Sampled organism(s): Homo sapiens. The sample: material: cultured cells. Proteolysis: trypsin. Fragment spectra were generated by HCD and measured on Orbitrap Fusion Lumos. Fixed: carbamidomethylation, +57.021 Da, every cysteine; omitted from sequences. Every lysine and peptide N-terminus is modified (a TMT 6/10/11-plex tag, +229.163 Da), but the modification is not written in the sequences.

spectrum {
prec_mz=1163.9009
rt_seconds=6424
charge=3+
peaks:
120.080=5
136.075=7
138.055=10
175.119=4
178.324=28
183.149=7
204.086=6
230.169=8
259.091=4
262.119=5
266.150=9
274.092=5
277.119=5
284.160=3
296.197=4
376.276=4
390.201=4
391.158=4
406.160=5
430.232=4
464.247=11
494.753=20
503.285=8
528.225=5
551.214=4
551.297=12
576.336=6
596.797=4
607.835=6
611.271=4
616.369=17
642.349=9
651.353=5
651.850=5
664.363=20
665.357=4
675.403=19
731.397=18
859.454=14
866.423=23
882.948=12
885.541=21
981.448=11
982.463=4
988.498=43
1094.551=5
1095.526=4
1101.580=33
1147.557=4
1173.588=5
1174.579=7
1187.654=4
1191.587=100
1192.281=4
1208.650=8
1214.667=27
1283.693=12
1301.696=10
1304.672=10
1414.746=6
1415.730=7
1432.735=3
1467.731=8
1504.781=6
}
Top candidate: CLIDQELLSMANFEEYIPLDSDTVSTTR
Chance of being right: 0.99
Chemical formula: C148[13C]4H242N35[15N]O53S2
Mass error: -2.4 ppm
Explained intensity: 60%
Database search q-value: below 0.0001
Protein's organism: Homo sapiens
Ions assigned:
ion	m/z
y11+	1191.587
b6+	988.498
b7+	1101.580
b8+	1214.667
y8+	866.423
y6+	664.363
b4+	731.397
b3+	616.369
b5+	859.454
b9-H2O+	1283.693
y9+	981.448
y4+	464.247
y12+	1304.672
b9+	1301.696
y13+	1467.731
b2+	503.285
whole tag	230.169
Imm-Y	136.075
internal NF	262.119
Imm-F	120.080
internal FEE	406.160
internal FE	277.119
y1+	175.119
internal EE	259.091
b1+	390.201
b10+	1432.735